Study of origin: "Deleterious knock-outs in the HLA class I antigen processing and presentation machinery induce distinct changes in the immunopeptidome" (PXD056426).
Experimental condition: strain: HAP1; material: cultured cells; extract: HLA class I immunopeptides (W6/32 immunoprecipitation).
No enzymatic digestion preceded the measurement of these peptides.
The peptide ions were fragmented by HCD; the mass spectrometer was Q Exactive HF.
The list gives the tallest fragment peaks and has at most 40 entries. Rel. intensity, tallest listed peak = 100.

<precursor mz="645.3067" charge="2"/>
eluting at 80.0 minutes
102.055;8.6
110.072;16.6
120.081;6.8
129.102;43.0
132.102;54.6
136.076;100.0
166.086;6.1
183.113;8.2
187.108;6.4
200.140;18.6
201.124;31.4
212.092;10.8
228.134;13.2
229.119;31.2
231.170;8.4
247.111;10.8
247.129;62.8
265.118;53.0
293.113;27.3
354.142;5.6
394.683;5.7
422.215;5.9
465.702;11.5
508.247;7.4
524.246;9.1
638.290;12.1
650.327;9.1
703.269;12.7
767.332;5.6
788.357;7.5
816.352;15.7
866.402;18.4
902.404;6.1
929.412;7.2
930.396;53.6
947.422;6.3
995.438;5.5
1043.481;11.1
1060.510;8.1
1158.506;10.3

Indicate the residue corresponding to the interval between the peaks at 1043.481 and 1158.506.
The gap equals 115.025 and corresponds to aspartate (D), which has a residue mass of 115.027.

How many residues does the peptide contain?
11 residues in total.

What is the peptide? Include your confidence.
1. YESEHGINIDL, 99%

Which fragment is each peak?
| m/z | ion |
|---|---|
| 132.102 | y_1 |
| 247.129 | y_2 |
| 293.113 | b_2 |
| 703.269 | b_6 |
| 816.352 | b_7 |
| 930.396 | b_8 |
| 465.702 | b_8 2+ |
| 1043.481 | b_9 |
| 1158.506 | b_10 |
| 229.119 | y_2-H2O |
| 265.118 | a_2 |
| 788.357 | a_7 |
| 902.404 | a_8 |
| 200.140 | internal IN-CO |
| 228.134 | internal IN |
| 354.142 | internal SEH |
| 422.215 | internal HGIN |
| 102.055 | Imm-E |
| 110.072 | Imm-H |
| 136.076 | Imm-Y |

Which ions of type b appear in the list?
b2, b6, b7, b8, b9 and b10.

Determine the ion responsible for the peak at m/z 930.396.
m/z 930.396 is labelled b_8, which refers to the first 8 residues (YESEHGIN), charge 1+.

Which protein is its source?
Protein SON (SON, P18583), residues 1524 to 1534.

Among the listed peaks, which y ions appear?
y1 and y2.